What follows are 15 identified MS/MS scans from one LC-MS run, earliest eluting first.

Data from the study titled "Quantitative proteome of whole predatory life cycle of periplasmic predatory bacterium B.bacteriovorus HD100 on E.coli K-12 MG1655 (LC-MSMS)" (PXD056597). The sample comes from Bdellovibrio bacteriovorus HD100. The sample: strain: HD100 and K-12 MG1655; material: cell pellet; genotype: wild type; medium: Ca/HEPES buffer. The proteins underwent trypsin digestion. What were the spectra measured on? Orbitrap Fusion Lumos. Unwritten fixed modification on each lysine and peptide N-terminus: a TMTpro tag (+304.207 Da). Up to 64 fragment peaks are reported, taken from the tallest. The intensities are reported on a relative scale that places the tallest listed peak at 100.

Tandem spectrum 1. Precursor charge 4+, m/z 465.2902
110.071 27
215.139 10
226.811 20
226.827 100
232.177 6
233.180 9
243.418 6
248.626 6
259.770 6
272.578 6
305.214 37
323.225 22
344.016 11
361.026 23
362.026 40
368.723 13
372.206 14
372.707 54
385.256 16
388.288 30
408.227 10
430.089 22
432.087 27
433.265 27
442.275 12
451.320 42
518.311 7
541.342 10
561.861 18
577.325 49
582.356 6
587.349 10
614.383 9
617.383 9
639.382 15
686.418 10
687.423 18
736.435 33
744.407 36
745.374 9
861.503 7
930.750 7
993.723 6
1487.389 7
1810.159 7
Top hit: SGQLKPGMK (near certain, 99%)
Calculated mass: 1857.1328 Da | Mass error: -0.6 ppm | Explained intensity: 25% | Stretches of unproven order: S1-Q3, L4-K5
Fragment ions: 451.320 is y1; 582.356 is y2; 639.382 is y3; 736.435 is y4; 368.723 is y4++; 577.325 is b3; 561.861 is b5++; 305.214 is whole tag

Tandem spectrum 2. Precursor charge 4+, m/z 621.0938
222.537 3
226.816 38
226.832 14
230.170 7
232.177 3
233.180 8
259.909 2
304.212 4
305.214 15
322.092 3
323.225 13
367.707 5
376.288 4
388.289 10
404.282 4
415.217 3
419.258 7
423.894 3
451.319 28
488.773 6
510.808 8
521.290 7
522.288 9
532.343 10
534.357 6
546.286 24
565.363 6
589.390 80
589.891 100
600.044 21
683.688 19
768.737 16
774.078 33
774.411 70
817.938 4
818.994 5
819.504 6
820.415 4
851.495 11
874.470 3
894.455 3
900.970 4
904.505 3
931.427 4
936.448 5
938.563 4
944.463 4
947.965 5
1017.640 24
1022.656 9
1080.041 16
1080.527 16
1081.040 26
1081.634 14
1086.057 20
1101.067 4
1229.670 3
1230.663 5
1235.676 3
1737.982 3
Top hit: SEGRIEDLQEVANERK (very likely, 90%)
Calculated mass: 2480.3480 Da | Mass error: -0.8 ppm | Explained intensity: 14% | Stretches of unproven order: S1-E2, G3-R4, L8-E10, V11-E14
Fragment ions: 451.319 is y1; 304.212 is y2++; 510.808 is y6++; 817.938 is y11++; 874.470 is y12++; 521.290 is b2; 367.707 is b4++; 488.773 is b6++; 546.286 is b7++; 904.505 is y5-NH3; 305.214 is whole tag

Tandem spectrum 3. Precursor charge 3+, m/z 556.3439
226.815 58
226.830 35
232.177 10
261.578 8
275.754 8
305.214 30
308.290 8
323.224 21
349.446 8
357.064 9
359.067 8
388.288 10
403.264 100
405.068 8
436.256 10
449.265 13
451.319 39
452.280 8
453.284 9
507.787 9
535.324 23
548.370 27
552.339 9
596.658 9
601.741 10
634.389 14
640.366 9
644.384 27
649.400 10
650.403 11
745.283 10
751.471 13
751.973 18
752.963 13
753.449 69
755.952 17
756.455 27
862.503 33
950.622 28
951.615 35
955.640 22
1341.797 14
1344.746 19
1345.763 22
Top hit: MVVIDTRPK (near certain, 99%)
Calculated mass: 1666.0097 Da | Mass error: +0.1 ppm | Explained intensity: 31% | Stretches of unproven order: I4-D5, T6-R7
Fragment ions: 451.319 is y1; 548.370 is y2; 403.264 is y4++; 436.256 is b1; 535.324 is b2; 634.389 is b3; 862.503 is b5; 305.214 is whole tag

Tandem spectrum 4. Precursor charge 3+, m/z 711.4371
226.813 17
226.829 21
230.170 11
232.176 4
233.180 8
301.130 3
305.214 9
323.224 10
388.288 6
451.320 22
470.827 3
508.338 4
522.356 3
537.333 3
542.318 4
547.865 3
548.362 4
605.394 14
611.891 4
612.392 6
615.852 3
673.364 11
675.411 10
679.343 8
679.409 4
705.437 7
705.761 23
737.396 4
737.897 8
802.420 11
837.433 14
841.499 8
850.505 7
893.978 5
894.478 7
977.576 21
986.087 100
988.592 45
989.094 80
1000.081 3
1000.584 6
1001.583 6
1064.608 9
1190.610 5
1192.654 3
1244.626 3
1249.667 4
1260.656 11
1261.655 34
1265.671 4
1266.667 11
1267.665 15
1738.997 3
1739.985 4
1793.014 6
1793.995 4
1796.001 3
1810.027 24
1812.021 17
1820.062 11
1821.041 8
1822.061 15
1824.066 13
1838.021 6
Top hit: VRDLFEQGKK (very likely, 90%)
Calculated mass: 2131.2935 Da | Mass error: -1.9 ppm | Explained intensity: 12% | Stretches of unproven order: V1-D3, L4-E6, G8-K9
Fragment ions: 451.320 is y1; 470.827 is y3++; 675.411 is b3; 1064.608 is b6; 841.499 is b9++; 705.437 is prec-H2O+++; 705.761 is prec-NH3+++; 305.214 is whole tag

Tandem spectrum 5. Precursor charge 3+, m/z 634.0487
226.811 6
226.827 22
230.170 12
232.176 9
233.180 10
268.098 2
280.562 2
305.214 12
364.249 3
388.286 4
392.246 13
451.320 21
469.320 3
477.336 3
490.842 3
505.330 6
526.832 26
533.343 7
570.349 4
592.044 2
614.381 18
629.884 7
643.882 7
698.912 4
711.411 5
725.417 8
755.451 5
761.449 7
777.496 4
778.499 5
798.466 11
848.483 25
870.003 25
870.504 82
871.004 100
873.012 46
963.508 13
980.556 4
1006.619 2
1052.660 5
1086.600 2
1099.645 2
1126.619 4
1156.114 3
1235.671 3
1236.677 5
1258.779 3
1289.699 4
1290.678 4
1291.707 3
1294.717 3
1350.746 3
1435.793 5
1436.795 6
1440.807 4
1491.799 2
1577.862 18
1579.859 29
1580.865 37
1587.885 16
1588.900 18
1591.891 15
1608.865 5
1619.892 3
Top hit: SIKDSFYK (near certain, 99%)
Calculated mass: 1899.1287 Da | Mass error: -2.3 ppm | Explained intensity: 23% | Stretches of unproven order: none
Fragment ions: 451.320 is y1; 614.381 is y2; 761.449 is y3; 848.483 is y4; 963.508 is y5; 392.246 is b1; 505.330 is b2; 469.320 is b3++; 1052.660 is b4; 526.832 is b4++; 570.349 is b5++; 643.882 is b6++; 725.417 is b7++; 364.249 is a1; 477.336 is a2; 305.214 is whole tag

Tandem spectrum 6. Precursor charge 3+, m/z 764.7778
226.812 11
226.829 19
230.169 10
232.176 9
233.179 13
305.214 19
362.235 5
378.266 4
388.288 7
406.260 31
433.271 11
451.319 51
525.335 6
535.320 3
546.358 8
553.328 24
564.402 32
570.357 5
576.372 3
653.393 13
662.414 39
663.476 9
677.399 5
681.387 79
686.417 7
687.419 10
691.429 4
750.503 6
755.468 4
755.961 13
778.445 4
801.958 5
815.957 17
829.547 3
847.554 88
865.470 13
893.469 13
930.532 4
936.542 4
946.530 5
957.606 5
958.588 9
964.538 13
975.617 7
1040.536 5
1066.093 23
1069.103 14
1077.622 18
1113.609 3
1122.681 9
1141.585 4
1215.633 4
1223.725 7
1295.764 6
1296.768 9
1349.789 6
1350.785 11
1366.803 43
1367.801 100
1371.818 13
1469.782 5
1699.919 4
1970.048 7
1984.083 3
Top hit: QLMTDFTGKPNK (near certain, 99%)
Calculated mass: 2291.3129 Da | Mass error: -0.6 ppm | Explained intensity: 21% | Stretches of unproven order: G8-K9, P10-N11
Fragment ions: 451.319 is y1; 662.414 is y3; 576.372 is y5++; 930.532 is y11++; 433.271 is b1; 546.358 is b2; 677.399 is b3; 778.445 is b4; 893.469 is b5; 1040.536 is b6; 1141.585 is b7; 815.957 is b9++; 691.429 is y7-H2O++; 865.470 is y10-NH3++; 305.214 is whole tag
Probable second peptide in the scan: TFQPSVLK, charge 2, m/z 764.47; its peaks: 553.328 is b2; 564.402 is y2; 663.476 is y3; 681.387 is b3; 750.503 is y4; 847.554 is y5; 964.538 is b6; 975.617 is y6; 1077.622 is b7; 1122.681 is y7

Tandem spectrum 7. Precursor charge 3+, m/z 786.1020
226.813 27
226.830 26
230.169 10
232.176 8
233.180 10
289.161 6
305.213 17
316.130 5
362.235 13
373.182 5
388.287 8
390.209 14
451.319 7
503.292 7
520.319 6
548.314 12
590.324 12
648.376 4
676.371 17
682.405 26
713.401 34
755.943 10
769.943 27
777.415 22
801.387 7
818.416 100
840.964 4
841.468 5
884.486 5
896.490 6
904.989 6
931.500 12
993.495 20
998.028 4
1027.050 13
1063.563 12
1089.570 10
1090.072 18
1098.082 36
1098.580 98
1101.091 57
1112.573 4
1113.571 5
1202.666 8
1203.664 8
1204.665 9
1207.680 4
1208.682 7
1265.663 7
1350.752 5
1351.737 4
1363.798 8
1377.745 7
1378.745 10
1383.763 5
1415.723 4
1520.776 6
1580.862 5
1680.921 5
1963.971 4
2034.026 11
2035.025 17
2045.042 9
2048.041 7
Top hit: GWQTTDKIPMSITGGR (near certain, 99%)
Calculated mass: 2355.2866 Da | Mass error: -1.0 ppm | Explained intensity: 44% | Stretches of unproven order: T5-D6, P9-M10, G14-R16
Fragment ions: 289.161 is y3; 390.209 is y4; 503.292 is y5; 590.324 is y6; 818.416 is y8; 931.500 is y9; 1363.798 is y10; 682.405 is y10++; 1680.921 is y13; 840.964 is y13++; 904.989 is y14++; 998.028 is y15++; 362.235 is b1; 548.314 is b2; 676.371 is b3; 777.415 is b4; 993.495 is b6; 713.401 is b7++; 769.943 is b8++; 373.182 is y4-NH3; 801.387 is y8-NH3; 520.319 is a2; 648.376 is a3; 316.130 is internal PMS; 305.213 is whole tag; 841.468 is y13++ M+1

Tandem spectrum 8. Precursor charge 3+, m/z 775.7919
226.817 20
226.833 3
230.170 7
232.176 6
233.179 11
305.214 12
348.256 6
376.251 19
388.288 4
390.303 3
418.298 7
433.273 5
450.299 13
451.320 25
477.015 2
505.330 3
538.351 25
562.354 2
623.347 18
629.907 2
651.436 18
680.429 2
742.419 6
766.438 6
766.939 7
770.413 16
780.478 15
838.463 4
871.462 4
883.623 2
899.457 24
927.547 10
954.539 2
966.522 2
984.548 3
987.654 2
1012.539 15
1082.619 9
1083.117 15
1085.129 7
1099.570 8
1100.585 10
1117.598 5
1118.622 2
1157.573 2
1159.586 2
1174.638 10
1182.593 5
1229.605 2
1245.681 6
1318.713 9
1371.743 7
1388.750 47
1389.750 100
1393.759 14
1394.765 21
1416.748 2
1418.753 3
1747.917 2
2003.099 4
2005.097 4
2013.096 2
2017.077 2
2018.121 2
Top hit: ISGFEQTDFLKK (very likely, 90%)
Calculated mass: 2324.3562 Da | Mass error: -1.0 ppm | Explained intensity: 11% | Stretches of unproven order: F4-E5, F9-L10
Fragment ions: 451.320 is y1; 883.623 is y2; 629.907 is y5++; 680.429 is y6++; 954.539 is y11++; 418.298 is b1; 505.330 is b2; 562.354 is b3; 838.463 is b5; 966.522 is b6; 1182.593 is b8; 390.303 is a1; 305.214 is whole tag

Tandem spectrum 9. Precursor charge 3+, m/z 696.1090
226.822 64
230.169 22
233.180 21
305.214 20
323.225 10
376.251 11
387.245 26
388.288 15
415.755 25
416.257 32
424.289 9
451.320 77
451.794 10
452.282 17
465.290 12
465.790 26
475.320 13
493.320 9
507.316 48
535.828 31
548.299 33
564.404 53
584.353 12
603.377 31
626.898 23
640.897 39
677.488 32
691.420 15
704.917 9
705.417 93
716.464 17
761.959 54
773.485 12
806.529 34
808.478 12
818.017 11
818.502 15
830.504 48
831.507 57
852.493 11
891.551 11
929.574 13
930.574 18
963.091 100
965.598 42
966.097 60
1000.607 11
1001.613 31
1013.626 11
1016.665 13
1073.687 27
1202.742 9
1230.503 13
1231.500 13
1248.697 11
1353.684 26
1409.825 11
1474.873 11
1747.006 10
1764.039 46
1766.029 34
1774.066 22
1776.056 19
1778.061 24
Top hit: FKEGPIEILK (near certain, 99%)
Calculated mass: 2085.3019 Da | Mass error: +1.5 ppm | Explained intensity: 36% | Stretches of unproven order: K2-E3
Fragment ions: 451.320 is y1; 564.404 is y2; 677.488 is y3; 806.529 is y4; 1016.665 is y6; 1073.687 is y7; 818.017 is y9++; 452.282 is b1; 1013.626 is b3; 507.316 is b3++; 535.828 is b4++; 584.353 is b5++; 640.897 is b6++; 1409.825 is b7; 705.417 is b7++; 761.959 is b8++; 818.502 is b9++; 451.794 is y5-NH3++; 424.289 is a1; 305.214 is whole tag

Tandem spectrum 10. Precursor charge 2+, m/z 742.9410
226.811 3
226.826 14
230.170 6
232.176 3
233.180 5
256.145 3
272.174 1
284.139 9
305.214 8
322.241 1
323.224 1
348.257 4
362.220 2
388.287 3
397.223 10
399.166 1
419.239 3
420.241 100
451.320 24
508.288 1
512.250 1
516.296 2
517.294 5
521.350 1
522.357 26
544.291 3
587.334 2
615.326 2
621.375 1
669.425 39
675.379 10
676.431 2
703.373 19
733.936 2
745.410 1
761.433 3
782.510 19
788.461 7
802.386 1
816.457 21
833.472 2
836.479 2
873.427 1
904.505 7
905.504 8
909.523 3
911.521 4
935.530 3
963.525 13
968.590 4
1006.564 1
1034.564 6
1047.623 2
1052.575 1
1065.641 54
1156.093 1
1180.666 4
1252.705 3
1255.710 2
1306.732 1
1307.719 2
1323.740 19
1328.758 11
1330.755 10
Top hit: DPWLFAK (near certain, 98%)
Calculated mass: 1483.8684 Da | Mass error: -0.7 ppm | Explained intensity: 73% | Stretches of unproven order: none
Fragment ions: 451.320 is y1; 522.357 is y2; 669.425 is y3; 782.510 is y4; 968.590 is y5; 1065.641 is y6; 420.241 is b1; 517.294 is b2; 703.373 is b3; 816.457 is b4; 963.525 is b5; 1034.564 is b6; 675.379 is a3; 788.461 is a4; 935.530 is a5; 1006.564 is a6; 733.936 is prec-H2O++; 256.145 is internal PW-CO; 284.139 is internal PW; 397.223 is internal PWL; 544.291 is internal PWLF; 615.326 is internal PWLFA; 305.214 is whole tag

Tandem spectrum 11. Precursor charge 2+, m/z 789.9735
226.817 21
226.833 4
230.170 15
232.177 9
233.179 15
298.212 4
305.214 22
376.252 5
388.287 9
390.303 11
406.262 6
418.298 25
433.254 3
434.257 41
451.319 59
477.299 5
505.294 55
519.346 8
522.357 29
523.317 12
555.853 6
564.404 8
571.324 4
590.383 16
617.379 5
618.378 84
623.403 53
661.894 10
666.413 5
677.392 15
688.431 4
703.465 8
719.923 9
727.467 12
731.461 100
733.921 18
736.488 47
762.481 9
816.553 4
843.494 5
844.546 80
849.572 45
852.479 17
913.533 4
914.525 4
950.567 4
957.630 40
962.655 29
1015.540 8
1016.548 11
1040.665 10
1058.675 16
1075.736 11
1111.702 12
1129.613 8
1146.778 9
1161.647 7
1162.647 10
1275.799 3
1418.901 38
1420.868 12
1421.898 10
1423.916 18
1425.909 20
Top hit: ITFADYIK (very likely, 90%)
Calculated mass: 1577.9314 Da | Mass error: +0.6 ppm | Explained intensity: 15% | Stretches of unproven order: A4-D5
Fragment ions: 451.319 is y1; 564.404 is y2; 727.467 is y3; 913.533 is y5; 1161.647 is y7; 418.298 is b1; 519.346 is b2; 666.413 is b3; 852.479 is b5; 1015.540 is b6; 390.303 is a1; 305.214 is whole tag
Probable second peptide in the scan: EAIIILTAK, charge 2, m/z 790.52; its peaks: 505.294 is b2; 522.357 is y2; 618.378 is b3; 623.403 is y3; 731.461 is b4; 736.488 is y4; 844.546 is b5; 849.572 is y5; 957.630 is b6; 962.655 is y6; 1058.675 is b7; 1075.736 is y7; 1146.778 is y8

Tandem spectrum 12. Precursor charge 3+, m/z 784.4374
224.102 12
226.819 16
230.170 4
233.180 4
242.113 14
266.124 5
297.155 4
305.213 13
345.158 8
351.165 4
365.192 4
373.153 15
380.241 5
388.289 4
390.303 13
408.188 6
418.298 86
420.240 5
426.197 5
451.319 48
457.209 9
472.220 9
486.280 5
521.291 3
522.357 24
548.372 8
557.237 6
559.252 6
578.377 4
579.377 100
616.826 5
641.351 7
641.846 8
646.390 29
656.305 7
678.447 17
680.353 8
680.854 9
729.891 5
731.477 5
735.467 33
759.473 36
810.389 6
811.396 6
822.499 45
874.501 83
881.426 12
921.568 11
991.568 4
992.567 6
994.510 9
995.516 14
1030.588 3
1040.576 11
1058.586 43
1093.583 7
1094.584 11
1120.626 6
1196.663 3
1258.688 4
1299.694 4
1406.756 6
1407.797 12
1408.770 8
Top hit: LPMIDPSPSGMVSGVGAK (near certain, 99%)
Calculated mass: 2350.2886 Da | Mass error: +0.8 ppm | Explained intensity: 73% | Stretches of unproven order: P2-M3, P6-S7, S9-G10
Fragment ions: 451.319 is y1; 522.357 is y2; 579.377 is y3; 678.447 is y4; 735.467 is y5; 822.499 is y6; 921.568 is y7; 1196.663 is y10; 418.298 is b1; 646.390 is b3; 759.473 is b4; 874.501 is b5; 1058.586 is b7; 1299.694 is b10; 1040.576 is b7-H2O; 390.303 is a1; 731.477 is a4; 1030.588 is a7; 224.102 is internal PSG-H2O; 242.113 is internal PSG; 373.153 is internal PSGM; 426.197 is internal PSPSG; 457.209 is internal PMID; 472.220 is internal PSGMV; 557.237 is internal PSPSGM; 559.252 is internal PSGMVS; 305.213 is whole tag

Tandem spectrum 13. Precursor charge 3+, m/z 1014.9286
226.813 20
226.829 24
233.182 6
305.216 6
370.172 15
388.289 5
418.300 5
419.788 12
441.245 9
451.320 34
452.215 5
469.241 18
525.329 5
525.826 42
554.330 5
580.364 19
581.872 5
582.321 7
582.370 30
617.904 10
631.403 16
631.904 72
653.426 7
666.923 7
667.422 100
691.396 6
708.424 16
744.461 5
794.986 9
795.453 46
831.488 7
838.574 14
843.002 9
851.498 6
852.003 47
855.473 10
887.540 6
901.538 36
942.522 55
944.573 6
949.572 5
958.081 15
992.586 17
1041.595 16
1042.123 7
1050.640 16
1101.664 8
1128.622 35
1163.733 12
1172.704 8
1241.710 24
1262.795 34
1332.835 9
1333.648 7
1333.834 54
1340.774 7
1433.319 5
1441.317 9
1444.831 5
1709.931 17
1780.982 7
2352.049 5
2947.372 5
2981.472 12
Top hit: TKPDIVAPGTNVLSVFSQEK (near certain, 99%)
Calculated mass: 3041.7583 Da | Mass error: +1.9 ppm | Explained intensity: 79% | Stretches of unproven order: T1-K2, P3-D4, P8-G9
Fragment ions: 451.320 is y1; 580.364 is y2; 708.424 is y3; 795.453 is y4; 942.522 is y5; 1041.595 is y6; 1128.622 is y7; 1241.710 is y8; 1340.774 is y9; 1709.931 is y13; 855.473 is y13++; 1780.982 is y14; 838.574 is b2; 419.788 is b2++; 1050.640 is b4; 525.826 is b4++; 1163.733 is b5; 582.370 is b5++; 1262.795 is b6; 631.904 is b6++; 1333.834 is b7; 667.422 is b7++; 744.461 is b9++; 794.986 is b10++; 852.003 is b11++; 901.538 is b12++; 958.081 is b13++; 691.396 is y3-NH3; 843.002 is b11-H2O++; 949.572 is b13-NH3++; 992.586 is b14-H2O++; 1042.123 is b15-H2O++; 370.172 is internal PGTN; 469.241 is internal PGTNV; 305.216 is whole tag

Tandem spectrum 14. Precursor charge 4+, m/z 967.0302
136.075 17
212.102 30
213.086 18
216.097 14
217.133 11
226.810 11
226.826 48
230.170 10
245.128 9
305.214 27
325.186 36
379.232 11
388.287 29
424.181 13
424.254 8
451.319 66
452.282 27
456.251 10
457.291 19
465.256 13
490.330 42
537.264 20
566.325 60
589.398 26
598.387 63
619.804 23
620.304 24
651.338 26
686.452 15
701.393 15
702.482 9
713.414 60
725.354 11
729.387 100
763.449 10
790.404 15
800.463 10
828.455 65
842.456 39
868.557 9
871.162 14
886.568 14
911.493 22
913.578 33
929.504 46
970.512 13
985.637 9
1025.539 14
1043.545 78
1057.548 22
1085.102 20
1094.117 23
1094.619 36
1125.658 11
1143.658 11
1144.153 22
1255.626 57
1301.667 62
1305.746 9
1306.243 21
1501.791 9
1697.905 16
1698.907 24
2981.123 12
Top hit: FNYVTNPDPNLVGKPVSLPFSQEDFK (near certain, 99%)
Calculated mass: 3864.0920 Da | Mass error: -0.1 ppm | Explained intensity: 81% | Stretches of unproven order: P7-D8, P9-N10, G13-K14, P15-V16, S17-L18, P19-F20
Fragment ions: 451.319 is y1; 598.387 is y2; 713.414 is y3; 842.456 is y4; 970.512 is y5; 1057.548 is y6; 1301.667 is y8; 651.338 is y8++; 1501.791 is y10; 1697.905 is y12; 1094.117 is y14++; 1143.658 is y15++; 800.463 is y16+++; 1305.746 is y18++; 452.282 is b1; 566.325 is b2; 729.387 is b3; 828.455 is b4; 929.504 is b5; 1043.545 is b6; 1255.626 is b8; 911.493 is b5-H2O; 1025.539 is b6-H2O; 701.393 is a3; 212.102 is internal NP; 213.086 is internal PD; 216.097 is internal TN; 217.133 is internal PF-CO; 245.128 is internal PF; 325.186 is internal PNL; 424.181 is internal NPDP; 424.254 is internal PNLV; 490.330 is internal GK; 537.264 is internal PDPNL; 589.398 is internal VGK; 686.452 is internal VGKP; 702.482 is internal LVGK; 913.578 is internal PNLVGK; 136.075 is imm. Y; 305.214 is whole tag; 1094.619 is y14++ M+1; 1144.153 is y15++ M+1; 1306.243 is y18++ M+1; 1698.907 is y12 M+1

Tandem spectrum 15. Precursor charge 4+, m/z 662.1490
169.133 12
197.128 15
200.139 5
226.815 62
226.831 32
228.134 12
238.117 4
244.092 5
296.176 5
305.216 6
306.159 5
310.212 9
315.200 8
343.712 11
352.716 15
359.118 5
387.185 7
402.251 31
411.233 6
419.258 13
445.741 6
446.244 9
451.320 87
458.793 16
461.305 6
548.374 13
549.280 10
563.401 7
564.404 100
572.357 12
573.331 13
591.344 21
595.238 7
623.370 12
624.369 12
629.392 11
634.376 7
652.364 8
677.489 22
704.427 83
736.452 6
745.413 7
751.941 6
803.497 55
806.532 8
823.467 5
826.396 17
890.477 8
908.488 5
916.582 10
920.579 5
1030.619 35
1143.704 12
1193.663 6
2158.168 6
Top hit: QGTLVLNIPVIGTDNEILK (near certain, 99%)
Calculated mass: 2644.5660 Da | Mass error: +0.3 ppm | Explained intensity: 59% | Stretches of unproven order: Q1-T3, P9-I11, G12-D14
Fragment ions: 451.320 is y1; 564.404 is y2; 677.489 is y3; 806.532 is y4; 920.579 is y5; 1193.663 is y8; 751.941 is y11++; 591.344 is b3; 704.427 is b4; 803.497 is b5; 916.582 is b6; 1030.619 is b7; 1143.704 is b8; 573.331 is b3-H2O; 169.133 is internal PV-CO; 197.128 is internal PV; 200.139 is internal LN-CO; 228.134 is internal LN; 244.092 is internal NE; 310.212 is internal IPV; 359.118 is internal DNE; 387.185 is internal IGTD; 305.216 is whole tag